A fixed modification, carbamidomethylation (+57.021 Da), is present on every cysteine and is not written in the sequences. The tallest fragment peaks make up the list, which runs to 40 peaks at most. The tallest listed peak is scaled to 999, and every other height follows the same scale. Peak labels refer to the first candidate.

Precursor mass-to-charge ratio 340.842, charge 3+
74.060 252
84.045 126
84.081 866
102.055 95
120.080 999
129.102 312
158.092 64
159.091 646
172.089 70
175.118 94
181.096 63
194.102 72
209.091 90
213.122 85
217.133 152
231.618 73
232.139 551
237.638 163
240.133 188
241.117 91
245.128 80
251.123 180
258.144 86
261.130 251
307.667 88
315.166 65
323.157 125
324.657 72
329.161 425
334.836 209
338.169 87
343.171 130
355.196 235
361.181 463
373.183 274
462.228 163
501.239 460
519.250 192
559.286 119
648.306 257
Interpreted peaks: imm(T) = 74.060 | imm(E-H2O) = 84.045 | imm(K-NH3) = 84.081 | imm(E) = 102.055 | imm(F) = 120.080 | y1-NH3 = 158.092 | y3-H2O^2 = 172.089 | y1 = 175.118 | y3^2 = 181.096 | PF-CO internal = 217.133 | y4^2 = 231.618 | y2 = 232.139 | b2-H2O = 240.133 | b2-NH3 = 241.117 | PF internal = 245.128 | y5-H2O^2 = 251.123 | b2 = 258.144 | y6-H2O^2 = 324.657 | precursor-H2O^3 = 334.836 | b3-NH3 = 338.169 | y3-H2O = 343.171 | b3 = 355.196 | y3 = 361.181 | y7-H2O^2 = 373.183 | y4 = 462.228 | y5-H2O = 501.239 | y5 = 519.250 | b5 = 559.286 | y6-H2O = 648.306
Top hit: KEPFGTEGR, probability 0.99
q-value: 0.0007
From protein: Glucose-6-phosphate 1-dehydrogenase (G6PD, P11413)
Organism: Homo sapiens
Neutral mass: 1019.504 Da
Cleavage: one end was not made by the enzyme

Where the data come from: The sample under study is from Homo sapiens. Anti-Flag immunoprecipitation of G6PD, SDS-PAGE band excision, DTT/iodoacetamide, in-gel trypsin digestion, C18 desalting; nano reversed-phase LC (Reprosil, 60 min gradient), Q Exactive Plus positive mode, top-10 HCD. The sample: strain: HEK293T; material: immunoprecipitated Flag-tagged G6PD (gel band); extract: anti-Flag immunoprecipitation, in-gel tryptic digest. Proteolysis was carried out with trypsin. The fragments were produced by HCD.